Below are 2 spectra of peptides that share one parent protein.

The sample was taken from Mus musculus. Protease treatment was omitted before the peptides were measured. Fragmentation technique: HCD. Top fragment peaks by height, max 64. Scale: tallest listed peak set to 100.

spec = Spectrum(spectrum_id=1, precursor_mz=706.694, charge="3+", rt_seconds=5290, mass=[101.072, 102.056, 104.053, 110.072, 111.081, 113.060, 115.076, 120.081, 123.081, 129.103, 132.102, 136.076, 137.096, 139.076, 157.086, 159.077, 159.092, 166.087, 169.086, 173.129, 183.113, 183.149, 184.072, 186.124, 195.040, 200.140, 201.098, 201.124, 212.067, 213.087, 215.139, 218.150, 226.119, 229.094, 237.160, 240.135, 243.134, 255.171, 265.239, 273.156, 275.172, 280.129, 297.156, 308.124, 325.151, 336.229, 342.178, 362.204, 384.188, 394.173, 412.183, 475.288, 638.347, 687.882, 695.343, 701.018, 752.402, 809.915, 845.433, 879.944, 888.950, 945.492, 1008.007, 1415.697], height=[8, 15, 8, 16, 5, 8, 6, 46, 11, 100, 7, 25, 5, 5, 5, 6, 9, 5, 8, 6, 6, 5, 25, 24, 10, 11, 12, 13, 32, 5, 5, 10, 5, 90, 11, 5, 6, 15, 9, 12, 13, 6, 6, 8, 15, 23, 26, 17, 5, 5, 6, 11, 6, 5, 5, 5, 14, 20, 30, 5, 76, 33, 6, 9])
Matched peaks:
mz,ion
218.150,y(2) +KA
275.172,y(3) +G
362.204,y(4) +S
475.288,y(5) +L
638.347,y(12)(2+)
687.882,y(13)(2+) +V
752.402,y(14)(2+) +E
809.915,y(15)(2+) +D
845.433,y(16)(2+) +A
888.950,y(17)(2+) +S
945.492,y(18)(2+) +L
229.094,b(2) +NN
342.178,b(3) +L
200.140,y(2)-18
201.124,y(2)-17
879.944,y(17)-18(2+)
212.067,b(2)-17
325.151,b(3)-17
412.183,b(4)-17
201.098,a(2)
701.018,parent-17(3+)
159.077,int(SA)
186.124,int(GK)
273.156,int(SGK)
101.072,Imm-Q
102.056,Imm-E
104.053,Imm-M
Match: NNLSADEVTRAMQNVLSGKA
Reliability: very high

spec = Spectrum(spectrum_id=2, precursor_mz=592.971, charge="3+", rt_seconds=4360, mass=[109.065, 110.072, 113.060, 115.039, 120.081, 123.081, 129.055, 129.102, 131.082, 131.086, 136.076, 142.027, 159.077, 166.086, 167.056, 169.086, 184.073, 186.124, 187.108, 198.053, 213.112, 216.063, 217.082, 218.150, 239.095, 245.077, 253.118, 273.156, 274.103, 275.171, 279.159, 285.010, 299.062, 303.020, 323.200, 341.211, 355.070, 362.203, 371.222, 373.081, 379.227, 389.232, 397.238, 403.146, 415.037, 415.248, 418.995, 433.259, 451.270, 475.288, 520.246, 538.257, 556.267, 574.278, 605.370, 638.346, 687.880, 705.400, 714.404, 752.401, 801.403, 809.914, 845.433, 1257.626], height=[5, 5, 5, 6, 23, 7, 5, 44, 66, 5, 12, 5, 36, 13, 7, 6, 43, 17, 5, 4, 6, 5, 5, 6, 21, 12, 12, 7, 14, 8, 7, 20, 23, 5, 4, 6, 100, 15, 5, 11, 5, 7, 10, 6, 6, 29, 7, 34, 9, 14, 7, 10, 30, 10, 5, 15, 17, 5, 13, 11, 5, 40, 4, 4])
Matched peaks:
mz,ion
218.150,y(2) +KA
275.171,y(3) +G
362.203,y(4) +S
475.288,y(5) +L
638.346,y(12)(2+)
687.880,y(13)(2+) +V
752.401,y(14)(2+) +E
809.914,y(15)(2+) +D
845.433,y(16)(2+) +A
159.077,b(2) +SA
274.103,b(3) +D
403.146,b(4) +E
801.403,y(15)-17(2+)
131.082,a(2)
273.156,int(SGK)
Match: SADEVTRAMQNVLSGKA
Reliability: very high

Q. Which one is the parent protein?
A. NADH dehydrogenase [ubiquinone] 1 alpha subcomplex subunit 2 (Ndufa2, Q9CQ75).

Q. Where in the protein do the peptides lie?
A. NNLSADEVTRAMQNVLSGKA (80-99), SADEVTRAMQNVLSGKA (83-99).

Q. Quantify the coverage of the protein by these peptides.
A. Together they cover 20 out of 99 residues (20%).